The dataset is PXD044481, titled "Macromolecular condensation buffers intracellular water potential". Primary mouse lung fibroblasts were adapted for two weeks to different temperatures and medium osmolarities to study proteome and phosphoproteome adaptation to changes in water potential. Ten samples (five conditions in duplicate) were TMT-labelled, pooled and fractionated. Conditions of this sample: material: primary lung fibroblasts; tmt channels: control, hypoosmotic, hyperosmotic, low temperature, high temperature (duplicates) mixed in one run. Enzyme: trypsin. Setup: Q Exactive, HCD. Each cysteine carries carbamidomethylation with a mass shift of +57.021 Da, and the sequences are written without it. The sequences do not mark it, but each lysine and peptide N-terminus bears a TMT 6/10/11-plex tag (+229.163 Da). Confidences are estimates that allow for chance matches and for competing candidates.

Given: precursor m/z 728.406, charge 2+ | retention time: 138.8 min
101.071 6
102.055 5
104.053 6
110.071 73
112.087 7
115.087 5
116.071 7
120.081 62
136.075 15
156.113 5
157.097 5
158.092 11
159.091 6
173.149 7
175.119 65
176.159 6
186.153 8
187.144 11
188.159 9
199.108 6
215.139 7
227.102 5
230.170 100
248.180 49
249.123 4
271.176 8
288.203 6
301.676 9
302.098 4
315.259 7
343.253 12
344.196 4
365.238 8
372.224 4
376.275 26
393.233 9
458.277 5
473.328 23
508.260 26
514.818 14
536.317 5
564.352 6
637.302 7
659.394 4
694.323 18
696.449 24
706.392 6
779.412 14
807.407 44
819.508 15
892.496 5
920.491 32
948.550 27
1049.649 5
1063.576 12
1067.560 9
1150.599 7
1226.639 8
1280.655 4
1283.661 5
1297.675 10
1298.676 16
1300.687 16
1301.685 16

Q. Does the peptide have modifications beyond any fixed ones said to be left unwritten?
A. The answer is no.

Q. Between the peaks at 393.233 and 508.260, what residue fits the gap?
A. Gap 115.027: aspartate (D), residue mass 115.027.

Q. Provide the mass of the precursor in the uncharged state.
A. A neutral mass of 1454.797 Da follows from (m/z − 1.00728) × 2.

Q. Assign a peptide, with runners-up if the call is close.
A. YDEGLLFTIR - 99%

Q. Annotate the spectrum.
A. 230.170 (whole tag), 175.119 (y1), 120.081 (imm. F), 807.407 (b5), 920.491 (b6), 948.550 (y8), 508.260 (b2), 694.323 (b4), 136.075 (imm. Y), 819.508 (y7), 779.412 (a5), 1063.576 (y9), 187.144 (internal-TI-CO), 158.092 (y1-NH3), 1067.560 (b7), 393.233 (b1), 271.176 (y2-NH3), 365.238 (a1), 637.302 (b3), 1150.599 (b8-H2O), 112.087 (imm. R-NH3), 215.139 (internal-TI), 288.203 (y2), 102.055 (imm. E), 892.496 (a6), 536.317 (y4), 302.098 (internal-DEG), 372.224 (y3-NH3), 249.123 (internal-FT)

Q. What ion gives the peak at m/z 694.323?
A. The signal at m/z 694.323 is annotated b4: the first 4 residues (YDEG), charge 1+.